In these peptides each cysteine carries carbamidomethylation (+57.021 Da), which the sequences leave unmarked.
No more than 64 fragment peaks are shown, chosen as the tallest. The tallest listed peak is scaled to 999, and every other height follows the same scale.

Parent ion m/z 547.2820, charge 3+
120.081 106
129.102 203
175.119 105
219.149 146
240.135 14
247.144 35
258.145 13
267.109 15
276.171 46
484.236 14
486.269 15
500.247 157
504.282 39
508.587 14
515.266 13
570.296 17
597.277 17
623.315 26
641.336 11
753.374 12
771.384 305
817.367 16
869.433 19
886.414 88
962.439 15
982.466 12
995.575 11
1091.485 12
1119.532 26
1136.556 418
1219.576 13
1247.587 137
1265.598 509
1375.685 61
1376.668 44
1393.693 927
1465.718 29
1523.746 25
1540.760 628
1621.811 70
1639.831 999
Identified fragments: prec (1639.83) | y(13) (1393.69) | y(14) (1540.76) | y(12) (1265.60) | y(11) (1136.56) | y(8) (771.38) | y(10) 2+ (500.25) | a(2) (219.15) | y(12)-H2O (1247.59) | Imm-F (120.08) | y(1) (175.12) | y(9) (886.41) | y(13)-H2O (1375.69) | int. FK (276.17) | y(13)-NH3 (1376.67) | b(4) (504.28) | b(2) (247.14) | b(14) (1465.72) | y(11)-NH3 (1119.53) | y(14)-NH3 (1523.75) | b(10) 2+ (570.30) | int. EH (267.11) | b(4)-H2O (486.27) | int. KE-H2O (240.14) | int. KE (258.15) | y(8)-H2O (753.37) | y(10)-NH3 (982.47) | b(5) (641.34)
Putative peptide: VFKEHLDGGRPGGDR
Confidence in the match: 99%
Next best: none found
Modifications: none
Chemical formula: C70H110N24O22
Calculated mass: 1638.8227 Da
Precursor mass error: +0.9 ppm
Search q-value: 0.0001
Protein match: Phragmoplastin DRP1C (DRP1C, Q8LF21)
Taxon: Arabidopsis thaliana
Precursor neutral mass: 1638.824 Da

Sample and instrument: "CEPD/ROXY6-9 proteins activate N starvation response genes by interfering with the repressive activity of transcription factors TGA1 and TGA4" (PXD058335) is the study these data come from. This sample is of Arabidopsis thaliana origin. Sample conditions: strain: Col-0; material: root; treatment: biotin 150 µM, 1 h; extract: streptavidin pull-down of biotinylated proteins. Peptides were generated by digestion with trypsin. Measurements were performed with Q Exactive HF as the instrument. Where isotope peaks gave a fragment's charge, it was converted to its singly charged m/z.